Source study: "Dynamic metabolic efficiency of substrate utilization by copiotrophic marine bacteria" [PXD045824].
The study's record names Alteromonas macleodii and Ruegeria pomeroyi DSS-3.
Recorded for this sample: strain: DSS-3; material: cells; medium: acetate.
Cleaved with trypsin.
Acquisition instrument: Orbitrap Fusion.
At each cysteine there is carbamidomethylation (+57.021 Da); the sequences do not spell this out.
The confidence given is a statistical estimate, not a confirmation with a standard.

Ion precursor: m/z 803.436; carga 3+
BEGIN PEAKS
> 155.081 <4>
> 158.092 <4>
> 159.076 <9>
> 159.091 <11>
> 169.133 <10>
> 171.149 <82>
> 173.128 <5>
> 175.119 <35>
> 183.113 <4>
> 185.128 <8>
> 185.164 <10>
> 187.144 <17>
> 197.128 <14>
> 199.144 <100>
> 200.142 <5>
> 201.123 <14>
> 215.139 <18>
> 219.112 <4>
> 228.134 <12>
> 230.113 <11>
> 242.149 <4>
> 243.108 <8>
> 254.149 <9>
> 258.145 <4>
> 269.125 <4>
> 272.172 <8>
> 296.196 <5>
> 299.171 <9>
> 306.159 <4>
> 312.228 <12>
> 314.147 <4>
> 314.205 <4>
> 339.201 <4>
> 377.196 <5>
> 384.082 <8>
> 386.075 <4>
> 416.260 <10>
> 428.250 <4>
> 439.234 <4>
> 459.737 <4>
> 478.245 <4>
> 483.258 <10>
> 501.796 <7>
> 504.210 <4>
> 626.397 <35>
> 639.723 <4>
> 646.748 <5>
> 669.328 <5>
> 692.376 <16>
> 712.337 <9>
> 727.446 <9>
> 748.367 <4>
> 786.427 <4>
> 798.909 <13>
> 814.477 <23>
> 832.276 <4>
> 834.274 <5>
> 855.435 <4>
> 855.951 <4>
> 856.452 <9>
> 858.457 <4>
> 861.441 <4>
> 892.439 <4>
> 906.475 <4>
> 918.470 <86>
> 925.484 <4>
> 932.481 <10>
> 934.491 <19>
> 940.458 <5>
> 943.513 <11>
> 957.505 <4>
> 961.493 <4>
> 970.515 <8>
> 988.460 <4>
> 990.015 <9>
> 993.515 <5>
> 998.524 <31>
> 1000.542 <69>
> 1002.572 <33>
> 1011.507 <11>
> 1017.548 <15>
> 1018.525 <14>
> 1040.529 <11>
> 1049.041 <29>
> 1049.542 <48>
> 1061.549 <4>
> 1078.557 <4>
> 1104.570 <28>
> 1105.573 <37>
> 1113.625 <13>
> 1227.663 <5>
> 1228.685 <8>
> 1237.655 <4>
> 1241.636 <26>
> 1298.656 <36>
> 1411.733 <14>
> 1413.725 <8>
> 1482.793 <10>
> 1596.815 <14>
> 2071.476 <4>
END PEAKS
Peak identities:
175.119: y1 +R
306.159: y2 +M
377.196: y3 +A
478.245: y4 +T
692.376: y6 +TL
918.470: y8 +PE
459.737: y8 2+
1017.548: y9 +V
1104.570: y10 +S
1241.636: y11 +H
1298.656: y12 +G
1411.733: y13 +L
1596.815: y15 +NA
798.909: y15 2+
934.491: y18 2+ +GTI
998.524: y20 2+ +GA
1049.041: y21 2+ +T
1105.573: y22 2+ +I
199.144: b2 +VV
312.228: b3 +I
158.092: y1-NH3
925.484: y18-H2O 2+
961.493: y19-NH3 2+
1040.529: y21-NH3 2+
171.149: a2
159.076: TG internal
169.133: VP-CO internal
185.128: AL internal
187.144: IT-CO internal
197.128: VP internal
215.139: IT internal
228.134: IN internal
230.113: TGA internal
242.149: ALG internal
296.196: VIT-H2O internal
299.171: INA internal
314.205: VIT internal
1049.542: y21 2+ isotope
Ranking:
1. VVITGAGTINALGHSVPETLTAMR | secure, 99%
Elemental formula: C104H178N30O33S | Theoretical neutral mass: 2407.2893 Da | Bonds covered: 16 of 23 | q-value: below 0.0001 | Taxon: Ruegeria pomeroyi | Precursor neutral mass: 2407.286 Da